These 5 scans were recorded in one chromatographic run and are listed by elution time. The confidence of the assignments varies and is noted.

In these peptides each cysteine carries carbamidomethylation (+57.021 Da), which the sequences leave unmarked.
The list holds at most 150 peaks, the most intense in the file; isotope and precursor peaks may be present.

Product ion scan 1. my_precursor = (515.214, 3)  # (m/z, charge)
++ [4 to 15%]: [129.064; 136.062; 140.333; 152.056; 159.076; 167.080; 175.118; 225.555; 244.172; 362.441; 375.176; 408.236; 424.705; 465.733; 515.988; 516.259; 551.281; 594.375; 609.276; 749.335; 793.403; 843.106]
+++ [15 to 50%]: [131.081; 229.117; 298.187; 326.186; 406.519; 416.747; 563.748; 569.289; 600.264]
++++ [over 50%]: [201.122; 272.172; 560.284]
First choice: VEPSSQS[Phospho]PGRS[Phospho]PR
Posterior probability: 0.55
Lower-ranked matches: VEPS[Phospho]SQSPGRS[Phospho]PR (prob. 0.20); VEPSS[Phospho]QSPGRS[Phospho]PR (prob. 0.10)
Organism: Homo sapiens
Fragment annotation, taking the likeliest candidate: y(1) = 175.118, a(2) = 201.122, b(2) = 229.117, y(2) = 272.172, y(6)-H3PO4++ = 326.186, y(6)++ = 375.176, y(11)-H3PO4++ = 609.276, y(6) = 749.335

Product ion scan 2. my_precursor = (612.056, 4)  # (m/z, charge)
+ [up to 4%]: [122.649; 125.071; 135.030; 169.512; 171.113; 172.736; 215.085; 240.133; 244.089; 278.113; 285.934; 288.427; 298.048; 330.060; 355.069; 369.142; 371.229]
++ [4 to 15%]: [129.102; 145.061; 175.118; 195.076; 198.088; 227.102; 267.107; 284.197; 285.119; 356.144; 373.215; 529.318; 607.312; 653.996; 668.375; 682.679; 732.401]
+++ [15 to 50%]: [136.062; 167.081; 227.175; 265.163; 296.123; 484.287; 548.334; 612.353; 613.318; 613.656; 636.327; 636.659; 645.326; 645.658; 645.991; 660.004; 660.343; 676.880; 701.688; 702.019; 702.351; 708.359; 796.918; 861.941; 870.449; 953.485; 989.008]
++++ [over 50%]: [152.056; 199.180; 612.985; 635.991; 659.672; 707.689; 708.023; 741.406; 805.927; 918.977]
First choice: ILGSAS[Phospho]PEEEQEKPILDRPTR
Posterior probability: 0.99
Lower-ranked matches: none in contention
Formula: C101H170N29O39P; Explained intensity: 44%; Organism: Homo sapiens; Residues whose order the peaks leave open: A5-S6, Q11-E12, P14-D17, P19-T20
Fragment annotation: int GS = 145.061, int LG = 171.113, y(1) = 175.118, a(2) = 199.180, int PE = 227.102, b(2) = 227.175, y(4)++ = 265.163, b(3) = 284.197, int PEE = 356.144, b(4) = 371.229, y(3) = 373.215, y(8)++ = 484.287, y(4) = 529.318, y(9)++ = 548.334, y(11)-NH3++ = 668.375, y(11)++ = 676.880, y(12)-H2O++ = 732.401, y(12)++ = 741.406, y(13)-H2O++ = 796.918, y(13)++ = 805.927, y(14)-NH3++ = 861.941, y(14)++ = 870.449, y(15)++ = 918.977, y(16)-H3PO4++ = 953.485, y(17)-H3PO4++ = 989.008

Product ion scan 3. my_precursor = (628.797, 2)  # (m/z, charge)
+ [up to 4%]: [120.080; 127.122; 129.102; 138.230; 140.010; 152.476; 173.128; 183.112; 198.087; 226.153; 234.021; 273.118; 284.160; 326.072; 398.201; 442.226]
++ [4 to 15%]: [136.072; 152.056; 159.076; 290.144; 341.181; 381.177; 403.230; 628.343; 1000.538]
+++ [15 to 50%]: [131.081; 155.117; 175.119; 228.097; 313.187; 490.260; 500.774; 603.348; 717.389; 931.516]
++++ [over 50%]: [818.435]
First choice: SAS[Phospho]ITNLSLDR
Posterior probability: 0.99
Lower-ranked matches: none in contention
Formula: C48H86N15O22P; Explained intensity: 77%; Organism: Homo sapiens; Residues whose order the peaks leave open: S1-A2
Fragment annotation: a(2) = 131.081, b(2) = 159.076, y(1) = 175.119, b(3)-H3PO4 = 228.097, y(2)-NH3 = 273.118, y(2) = 290.144, b(3) = 326.072, b(4)-H3PO4 = 341.181, y(3) = 403.230, b(5)-H3PO4 = 442.226, y(4) = 490.260, y(9)-H3PO4++ = 500.774, y(5) = 603.348, y(6) = 717.389, y(7) = 818.435, y(8) = 931.516, y(9)-H3PO4 = 1000.538

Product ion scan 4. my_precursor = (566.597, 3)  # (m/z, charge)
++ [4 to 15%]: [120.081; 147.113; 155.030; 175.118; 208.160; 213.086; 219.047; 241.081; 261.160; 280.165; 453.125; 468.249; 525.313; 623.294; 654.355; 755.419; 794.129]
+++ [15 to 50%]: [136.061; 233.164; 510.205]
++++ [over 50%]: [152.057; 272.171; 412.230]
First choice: IFLGADAEEEIGT[Phospho]PR
Posterior probability: 0.90
Lower-ranked matches: none in contention
Formula: C71H113N18O28P; Explained intensity: 56%; Organism: Homo sapiens; Residues whose order the peaks leave open: I1-F2, L3-E10, G12-T13
Fragment annotation: immonium F = 120.081, y(1) = 175.118, a(2) = 233.164, b(2) = 261.160, y(2) = 272.171, y(4)-H3PO4 = 412.230, y(4) = 510.205, y(5)-H3PO4 = 525.313, y(5) = 623.294, y(6)-H3PO4 = 654.355

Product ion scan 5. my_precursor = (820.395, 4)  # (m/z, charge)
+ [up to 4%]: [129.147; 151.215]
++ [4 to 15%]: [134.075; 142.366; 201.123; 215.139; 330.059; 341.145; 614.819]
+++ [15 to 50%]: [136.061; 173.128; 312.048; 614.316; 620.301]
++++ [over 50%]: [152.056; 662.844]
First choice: SLTEISTDFDRSS[Phospho]PPLQPPPVNSLTTENR
Posterior probability: 0.30
Lower-ranked matches: SLTEIS[Phospho]TDFDRSSPPLQPPPVNSLTTENR (prob. 0.10); SLT[Phospho]EISTDFDRSSPPLQPPPVNSLTTENR (prob. 0.05); SLTEISTDFDRS[Phospho]SPPLQPPPVNSLTTENR (prob. 0.05)
Fragment annotation, taking the likeliest candidate: a(2) = 173.128, b(2) = 201.123, int LT = 215.139, y(11)++ = 614.316, y(11)++ M+1 = 614.819, y(5) = 620.301, y(12)++ = 662.844

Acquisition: Sample species: Homo sapiens. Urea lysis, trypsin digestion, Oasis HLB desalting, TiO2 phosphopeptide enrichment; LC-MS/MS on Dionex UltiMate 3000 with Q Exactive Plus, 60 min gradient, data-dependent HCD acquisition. Experimental condition: material: cancer cell line. Proteins were subjected to digestion with trypsin. Spectrometer: Q Exactive Plus.